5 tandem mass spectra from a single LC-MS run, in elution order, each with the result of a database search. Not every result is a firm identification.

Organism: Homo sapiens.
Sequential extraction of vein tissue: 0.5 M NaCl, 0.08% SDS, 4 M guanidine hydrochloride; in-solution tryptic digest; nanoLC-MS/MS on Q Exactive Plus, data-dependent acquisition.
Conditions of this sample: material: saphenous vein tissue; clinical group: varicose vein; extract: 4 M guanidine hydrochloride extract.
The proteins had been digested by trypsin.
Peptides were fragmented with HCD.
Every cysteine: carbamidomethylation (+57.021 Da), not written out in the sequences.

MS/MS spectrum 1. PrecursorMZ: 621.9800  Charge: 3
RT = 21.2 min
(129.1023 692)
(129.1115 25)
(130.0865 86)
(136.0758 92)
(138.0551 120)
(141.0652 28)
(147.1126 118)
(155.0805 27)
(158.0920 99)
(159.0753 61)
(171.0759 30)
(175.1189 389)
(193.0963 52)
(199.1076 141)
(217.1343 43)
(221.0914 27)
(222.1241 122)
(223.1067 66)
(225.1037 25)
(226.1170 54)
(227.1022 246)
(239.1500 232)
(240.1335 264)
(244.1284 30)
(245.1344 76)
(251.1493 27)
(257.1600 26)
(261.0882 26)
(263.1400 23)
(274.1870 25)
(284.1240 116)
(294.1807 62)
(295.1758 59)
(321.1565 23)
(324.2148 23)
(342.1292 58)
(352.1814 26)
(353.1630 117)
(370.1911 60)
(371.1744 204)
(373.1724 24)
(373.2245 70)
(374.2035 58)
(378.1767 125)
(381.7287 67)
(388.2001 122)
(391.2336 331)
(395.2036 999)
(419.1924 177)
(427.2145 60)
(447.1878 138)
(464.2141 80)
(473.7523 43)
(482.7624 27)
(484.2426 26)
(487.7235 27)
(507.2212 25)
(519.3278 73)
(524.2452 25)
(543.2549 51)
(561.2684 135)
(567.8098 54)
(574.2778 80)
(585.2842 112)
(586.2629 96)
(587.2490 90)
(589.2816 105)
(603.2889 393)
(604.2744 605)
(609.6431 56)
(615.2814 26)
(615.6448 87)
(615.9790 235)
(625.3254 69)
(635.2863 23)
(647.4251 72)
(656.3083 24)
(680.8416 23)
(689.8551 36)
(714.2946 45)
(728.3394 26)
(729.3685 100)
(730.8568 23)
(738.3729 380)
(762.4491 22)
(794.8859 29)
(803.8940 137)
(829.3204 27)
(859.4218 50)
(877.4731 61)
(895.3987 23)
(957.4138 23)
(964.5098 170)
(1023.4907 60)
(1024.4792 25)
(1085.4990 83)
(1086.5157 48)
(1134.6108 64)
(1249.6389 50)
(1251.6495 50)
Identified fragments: 129.1023 -> y(1)-H2O; 130.0865 -> y(1)-NH3; 147.1126 -> y(1); 239.1500 -> b(2)-H2O; 240.1335 -> b(2)-NH3; 257.1600 -> b(2); 294.1807 -> y(2); 324.2148 -> y(5)^2; 342.1292 -> int(PED); 370.1911 -> b(3)-H2O; 371.1744 -> b(3)-NH3; 373.1724 -> int(DGLS); 373.2245 -> y(3)-H2O; 374.2035 -> y(3)-NH3; 381.7287 -> y(6)^2; 388.2001 -> b(3); 391.2336 -> y(3); 473.7523 -> y(8)-H2O^2; 482.7624 -> y(8)^2; 519.3278 -> y(4); 567.8098 -> y(10)^2; 615.6448 -> precursor-H2O^3; 615.9790 -> precursor-H2O^3 13C; 625.3254 -> y(11)^2; 647.4251 -> y(5); 680.8416 -> y(12)-H2O^2; 728.3394 -> b(13)-NH3^2; 729.3685 -> y(13)-H2O^2; 738.3729 -> y(13)^2; 762.4491 -> y(6); 794.8859 -> y(14)-H2O^2; 803.8940 -> y(14)^2; 859.4218 -> y(15)-NH3^2; 877.4731 -> y(7); 964.5098 -> y(8); 1134.6108 -> y(10); 1249.6389 -> y(11)
Assignment: QKMPEDGLSDDKKPFK with an M+1 precursor (prob. 90%)
Protein's organism: Homo sapiens

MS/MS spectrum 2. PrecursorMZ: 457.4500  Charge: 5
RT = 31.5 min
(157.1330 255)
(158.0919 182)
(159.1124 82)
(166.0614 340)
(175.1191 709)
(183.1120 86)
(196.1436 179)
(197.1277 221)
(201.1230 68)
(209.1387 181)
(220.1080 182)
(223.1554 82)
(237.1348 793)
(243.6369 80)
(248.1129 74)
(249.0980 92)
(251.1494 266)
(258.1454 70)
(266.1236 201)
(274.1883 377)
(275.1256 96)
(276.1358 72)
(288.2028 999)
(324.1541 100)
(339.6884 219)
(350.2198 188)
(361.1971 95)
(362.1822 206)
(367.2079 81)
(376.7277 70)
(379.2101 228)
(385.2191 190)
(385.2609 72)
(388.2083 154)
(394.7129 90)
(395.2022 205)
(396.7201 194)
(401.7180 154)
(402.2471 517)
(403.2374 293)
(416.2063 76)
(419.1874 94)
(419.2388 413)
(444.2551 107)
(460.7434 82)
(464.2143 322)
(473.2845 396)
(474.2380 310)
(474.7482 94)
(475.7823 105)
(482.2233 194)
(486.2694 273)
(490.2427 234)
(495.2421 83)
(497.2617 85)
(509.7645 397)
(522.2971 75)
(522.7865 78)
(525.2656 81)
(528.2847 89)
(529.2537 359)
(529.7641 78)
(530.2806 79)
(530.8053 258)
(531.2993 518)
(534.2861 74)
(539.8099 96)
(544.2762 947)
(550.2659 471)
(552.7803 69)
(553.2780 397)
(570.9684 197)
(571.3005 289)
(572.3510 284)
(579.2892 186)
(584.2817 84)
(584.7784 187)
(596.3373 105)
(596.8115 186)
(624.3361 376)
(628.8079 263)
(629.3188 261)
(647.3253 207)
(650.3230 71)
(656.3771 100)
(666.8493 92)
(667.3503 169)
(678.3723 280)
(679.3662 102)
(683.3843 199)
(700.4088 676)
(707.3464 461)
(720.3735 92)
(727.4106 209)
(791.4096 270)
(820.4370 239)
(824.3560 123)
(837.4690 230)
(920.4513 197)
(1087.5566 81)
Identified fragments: 158.0919 -> y(1)-NH3; 175.1191 -> y(1); 209.1387 -> a(2); 223.1554 -> int(HI-CO); 237.1348 -> b(2); 251.1494 -> int(HI); 258.1454 -> int(ASV); 266.1236 -> int(HQ); 274.1883 -> y(2); 275.1256 -> int(HH); 324.1541 -> int(PPE); 350.2198 -> b(3); 361.1971 -> b(6)^2; 379.2101 -> int(QIH); 385.2191 -> y(3)-NH3; 388.2083 -> int(HIH); 402.2471 -> y(3); 419.2388 -> y(7)^2; 473.2845 -> y(4); 475.7823 -> y(8)^2; 482.2233 -> int(PPEAS); 509.7645 -> b(9)^2; 525.2656 -> int(HIHH); 528.2847 -> b(14)^3; 531.2993 -> y(9)-NH3^2; 539.8099 -> y(9)^2; 544.2762 -> b(10)-H2O^2; 553.2780 -> b(10)^2; 570.9684 -> b(15)^3; 571.3005 -> b(15)^3 13C; 572.3510 -> y(5); 624.3361 -> b(5); 666.8493 -> b(12)^2; 667.3503 -> b(12)^2 13C; 683.3843 -> y(6)-NH3; 700.4088 -> y(6); 820.4370 -> y(7)-NH3; 837.4690 -> y(7); 1087.5566 -> b(10)-H2O
Assignment: VHIHHPPEASVQIHQVAQVR with an M+1 precursor (prob. 90%)
Protein's organism: Homo sapiens

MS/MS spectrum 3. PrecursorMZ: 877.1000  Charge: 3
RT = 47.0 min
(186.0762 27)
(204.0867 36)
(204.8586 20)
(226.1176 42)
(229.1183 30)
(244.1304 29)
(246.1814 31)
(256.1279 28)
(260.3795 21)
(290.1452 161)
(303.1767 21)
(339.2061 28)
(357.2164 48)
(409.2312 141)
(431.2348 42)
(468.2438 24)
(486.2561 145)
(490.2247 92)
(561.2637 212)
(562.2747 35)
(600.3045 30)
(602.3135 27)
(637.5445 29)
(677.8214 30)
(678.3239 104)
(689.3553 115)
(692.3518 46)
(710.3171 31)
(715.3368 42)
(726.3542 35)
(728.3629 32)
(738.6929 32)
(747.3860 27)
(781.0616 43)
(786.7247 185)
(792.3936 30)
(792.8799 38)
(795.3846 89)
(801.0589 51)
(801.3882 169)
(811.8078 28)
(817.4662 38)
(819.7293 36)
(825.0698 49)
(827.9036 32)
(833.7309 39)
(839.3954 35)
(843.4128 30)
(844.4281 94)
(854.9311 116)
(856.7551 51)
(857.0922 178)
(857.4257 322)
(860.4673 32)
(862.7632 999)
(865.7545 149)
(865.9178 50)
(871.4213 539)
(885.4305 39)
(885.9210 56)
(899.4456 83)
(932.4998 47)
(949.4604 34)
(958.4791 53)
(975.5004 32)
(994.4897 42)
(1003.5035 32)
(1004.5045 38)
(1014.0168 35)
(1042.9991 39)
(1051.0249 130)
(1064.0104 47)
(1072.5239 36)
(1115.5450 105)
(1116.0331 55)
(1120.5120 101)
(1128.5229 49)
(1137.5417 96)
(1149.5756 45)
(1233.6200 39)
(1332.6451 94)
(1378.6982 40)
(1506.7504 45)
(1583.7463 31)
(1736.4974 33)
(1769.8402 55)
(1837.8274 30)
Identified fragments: 229.1183 -> b(2); 290.1452 -> y(2); 339.2061 -> b(3)-H2O; 357.2164 -> b(3); 468.2438 -> b(4)-H2O; 486.2561 -> b(4); 490.2247 -> y(4); 561.2637 -> y(5); 600.3045 -> b(5); 689.3553 -> y(6); 692.3518 -> b(12)^2; 792.3936 -> b(14)^2; 801.0589 -> y(21)^3; 827.9036 -> b(15)^2; 857.4257 -> y(15)-NH3^2; 860.4673 -> y(7); 865.9178 -> y(15)^2; 871.4213 -> precursor-NH3^3; 885.4305 -> b(16)^2; 899.4456 -> b(8); 975.5004 -> y(8); 1064.0104 -> y(19)-NH3^2; 1072.5239 -> y(19)^2; 1128.5229 -> y(20)-NH3^2; 1583.7463 -> b(14); 1769.8402 -> b(16)
Assignment: LDKENALDRAEQAEADK[Carbamyl]KAAEDR (prob. 70%) / LDKENALDRAEQAEADKK[Carbamyl]AAEDR (prob. 25%)
These differ only in where the modification sits.
Protein's organism: Homo sapiens

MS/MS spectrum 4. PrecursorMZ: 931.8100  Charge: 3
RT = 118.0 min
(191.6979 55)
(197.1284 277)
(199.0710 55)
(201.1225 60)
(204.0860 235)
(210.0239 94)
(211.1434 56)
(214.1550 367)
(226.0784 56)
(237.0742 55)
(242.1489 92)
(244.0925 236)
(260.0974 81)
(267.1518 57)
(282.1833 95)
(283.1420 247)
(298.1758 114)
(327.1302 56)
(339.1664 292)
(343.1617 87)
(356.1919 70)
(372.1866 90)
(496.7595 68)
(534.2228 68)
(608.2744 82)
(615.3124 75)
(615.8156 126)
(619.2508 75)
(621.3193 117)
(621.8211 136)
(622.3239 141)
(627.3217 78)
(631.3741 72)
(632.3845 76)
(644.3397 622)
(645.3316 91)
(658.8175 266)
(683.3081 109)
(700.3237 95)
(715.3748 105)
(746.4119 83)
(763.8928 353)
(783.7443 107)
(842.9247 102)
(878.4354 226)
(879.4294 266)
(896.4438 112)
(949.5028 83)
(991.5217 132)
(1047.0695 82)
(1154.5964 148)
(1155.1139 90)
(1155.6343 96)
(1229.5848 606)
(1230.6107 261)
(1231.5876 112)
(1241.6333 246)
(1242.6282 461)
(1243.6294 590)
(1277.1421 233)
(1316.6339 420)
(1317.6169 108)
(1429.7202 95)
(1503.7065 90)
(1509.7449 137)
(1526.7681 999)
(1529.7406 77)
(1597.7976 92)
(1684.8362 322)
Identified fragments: 197.1284 -> int(PV); 201.1225 -> int(IS); 211.1434 -> int(PI); 214.1550 -> a(2); 242.1489 -> b(2); 244.0925 -> int(NE); 282.1833 -> int(API); 298.1758 -> int(PIS); 339.1664 -> b(3)-NH3; 356.1919 -> b(3); 372.1866 -> y(3)-H2O; 615.3124 -> y(10)^2; 615.8156 -> y(10)^2 13C; 631.3741 -> y(5); 658.8175 -> y(11)^2; 683.3081 -> b(7)-NH3; 700.3237 -> b(7); 715.3748 -> y(12)^2; 746.4119 -> y(6); 763.8928 -> y(13)^2; 842.9247 -> y(15)^2; 878.4354 -> b(9)-H2O; 879.4294 -> b(9)-NH3; 896.4438 -> b(9); 991.5217 -> b(10)-H2O; 1047.0695 -> y(19)^2; 1154.5964 -> y(22)^2; 1229.5848 -> y(10); 1316.6339 -> y(11); 1429.7202 -> y(12); 1509.7449 -> y(13)-NH3; 1526.7681 -> y(13); 1597.7976 -> y(14); 1684.8362 -> y(15)
Assignment: QLNETGGPVLVSAPISPEEQDKLENK with an M+1 precursor (prob. 90%)
Protein's organism: Homo sapiens

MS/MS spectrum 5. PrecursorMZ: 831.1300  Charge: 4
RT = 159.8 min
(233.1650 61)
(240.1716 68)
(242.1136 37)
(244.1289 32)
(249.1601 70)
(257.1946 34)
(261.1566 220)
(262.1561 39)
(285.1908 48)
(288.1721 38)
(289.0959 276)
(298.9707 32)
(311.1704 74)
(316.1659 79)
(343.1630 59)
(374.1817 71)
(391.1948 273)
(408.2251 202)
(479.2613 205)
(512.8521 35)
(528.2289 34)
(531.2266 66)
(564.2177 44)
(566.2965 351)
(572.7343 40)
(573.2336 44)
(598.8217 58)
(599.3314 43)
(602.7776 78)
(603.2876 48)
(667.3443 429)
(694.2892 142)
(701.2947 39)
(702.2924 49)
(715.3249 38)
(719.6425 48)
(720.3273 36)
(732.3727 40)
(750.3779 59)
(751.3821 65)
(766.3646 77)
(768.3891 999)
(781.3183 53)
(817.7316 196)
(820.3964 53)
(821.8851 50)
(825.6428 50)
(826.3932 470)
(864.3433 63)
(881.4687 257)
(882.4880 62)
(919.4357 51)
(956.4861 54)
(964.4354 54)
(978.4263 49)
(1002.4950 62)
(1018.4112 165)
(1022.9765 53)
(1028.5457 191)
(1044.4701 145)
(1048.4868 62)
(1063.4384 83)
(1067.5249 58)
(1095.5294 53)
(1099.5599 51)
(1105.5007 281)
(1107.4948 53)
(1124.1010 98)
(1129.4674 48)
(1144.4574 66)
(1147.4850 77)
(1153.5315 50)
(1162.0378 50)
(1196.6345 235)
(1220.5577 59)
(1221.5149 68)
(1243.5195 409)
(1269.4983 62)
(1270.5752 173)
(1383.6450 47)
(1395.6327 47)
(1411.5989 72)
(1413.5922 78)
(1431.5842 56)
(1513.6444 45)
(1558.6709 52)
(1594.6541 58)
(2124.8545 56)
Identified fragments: 244.1289 -> y(2)-NH3; 261.1566 -> y(2); 289.0959 -> b(3); 316.1659 -> int(PAF); 391.1948 -> y(3)-NH3; 408.2251 -> y(3); 479.2613 -> y(4); 531.2266 -> b(5); 566.2965 -> y(5); 598.8217 -> y(11)^2; 667.3443 -> y(6); 694.2892 -> b(6); 750.3779 -> y(7)-H2O; 751.3821 -> y(7)-H2O 13C; 768.3891 -> y(7); 781.3183 -> b(7); 826.3932 -> precursor-H2O^4; 864.3433 -> b(8)-H2O; 881.4687 -> y(8); 1028.5457 -> y(9); 1107.4948 -> b(10); 1147.4850 -> b(11)-NH3; 1196.6345 -> y(11); 1395.6327 -> y(25)^2; 2124.8545 -> b(19)
Assignment: AGCLEYSTPQGQDCGHTYVPAFITTSAFNK with an M+1 precursor (prob. 70%) / AGCLEYSTPQGQ[Deamidated]DCGHTYVPAFITTSAFNK (prob. 15%) / AGCLEYSTPQ[Deamidated]GQDCGHTYVPAFITTSAFNK (prob. 10%)
Protein's organism: Homo sapiens